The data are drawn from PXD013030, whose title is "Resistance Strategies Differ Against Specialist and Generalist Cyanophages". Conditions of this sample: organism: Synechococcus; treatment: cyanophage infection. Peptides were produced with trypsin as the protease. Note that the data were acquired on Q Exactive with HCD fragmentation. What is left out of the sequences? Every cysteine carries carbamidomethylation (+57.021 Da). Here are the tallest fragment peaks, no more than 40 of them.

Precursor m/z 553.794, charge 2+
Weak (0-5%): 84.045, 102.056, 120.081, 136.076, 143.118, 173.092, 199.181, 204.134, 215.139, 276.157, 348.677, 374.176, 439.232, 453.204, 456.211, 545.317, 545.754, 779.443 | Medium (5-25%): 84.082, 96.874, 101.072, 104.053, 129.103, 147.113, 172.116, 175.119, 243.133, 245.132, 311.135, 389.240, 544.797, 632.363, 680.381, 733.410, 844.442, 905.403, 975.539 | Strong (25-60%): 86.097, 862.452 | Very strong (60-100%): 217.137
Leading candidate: MIETSGVIEK
Posterior probability: 99%
Mods: none | Elemental formula: C47H83N11O17S | Share of listed intensity explained: 73% | Cleavages seen: 7 of 9 | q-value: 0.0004 | Precursor neutral mass: 1105.573 Da
Peak annotations: 84.05 Imm-E-H2O; 84.08 Imm-K-NH3; 86.10 Imm-L/I; 102.06 Imm-E; 104.05 Imm-M; 129.10 y1-H2O; 147.11 y1; 215.14 int. IE-CO; 217.14 a2; 243.13 int. IE; 245.13 b2; 276.16 y2; 374.18 b3; 389.24 y3; 632.36 y6; 733.41 y7; 844.44 y8-H2O; 862.45 y8; 975.54 y9